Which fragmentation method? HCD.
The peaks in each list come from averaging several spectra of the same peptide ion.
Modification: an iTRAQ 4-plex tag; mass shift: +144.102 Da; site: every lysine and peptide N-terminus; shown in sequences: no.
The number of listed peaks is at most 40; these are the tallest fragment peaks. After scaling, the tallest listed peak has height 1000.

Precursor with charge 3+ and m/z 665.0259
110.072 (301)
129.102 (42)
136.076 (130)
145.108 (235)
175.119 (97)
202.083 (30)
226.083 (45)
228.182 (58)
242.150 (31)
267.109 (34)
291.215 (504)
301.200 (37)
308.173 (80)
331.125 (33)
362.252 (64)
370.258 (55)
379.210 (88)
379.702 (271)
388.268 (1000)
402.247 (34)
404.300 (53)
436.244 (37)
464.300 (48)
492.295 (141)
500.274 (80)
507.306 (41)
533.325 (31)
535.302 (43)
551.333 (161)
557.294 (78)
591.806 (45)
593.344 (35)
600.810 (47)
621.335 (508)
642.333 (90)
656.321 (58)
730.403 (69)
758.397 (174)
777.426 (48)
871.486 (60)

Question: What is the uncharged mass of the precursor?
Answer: Taking the proton mass 1.00728 off the m/z and then multiplying by 3 gives 1992.056 Da.

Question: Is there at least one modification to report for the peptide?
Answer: The answer is no.

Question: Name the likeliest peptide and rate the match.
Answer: YALEHIQNSELYPK (prob. 99%)

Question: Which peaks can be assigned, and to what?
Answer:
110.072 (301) imm H
129.102 (42) unassigned
136.076 (130) imm Y
145.108 (235) intact tag
175.119 (97) unassigned
202.083 (30) internal NS
226.083 (45) unassigned
228.182 (58) unassigned
242.150 (31) internal IQ
267.109 (34) internal EH
291.215 (504) y1
301.200 (37) unassigned
308.173 (80) b1
331.125 (33) internal NSE
362.252 (64) unassigned
370.258 (55) y2-H2O
379.210 (88) b2
379.702 (271) b5 2+
388.268 (1000) y2
402.247 (34) unassigned
404.300 (53) unassigned
436.244 (37) b6 2+
464.300 (48) a3
492.295 (141) b3
500.274 (80) b7 2+
507.306 (41) unassigned
533.325 (31) y3-H2O
535.302 (43) unassigned
551.333 (161) y3
557.294 (78) b8 2+
591.806 (45) b9-H2O 2+
593.344 (35) a4
600.810 (47) b9 2+
621.335 (508) b4
642.333 (90) unassigned
656.321 (58) b10-H2O 2+
730.403 (69) a5
758.397 (174) b5
777.426 (48) unassigned
871.486 (60) b6

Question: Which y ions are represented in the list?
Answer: y1, y2 and y3.

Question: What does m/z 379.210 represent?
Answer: It is b2 at m/z 379.210: the first 2 residues (YA), charge 1+.

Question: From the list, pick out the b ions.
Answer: b1, b2, b3, b4, b5, b6, b7, b8 and b9.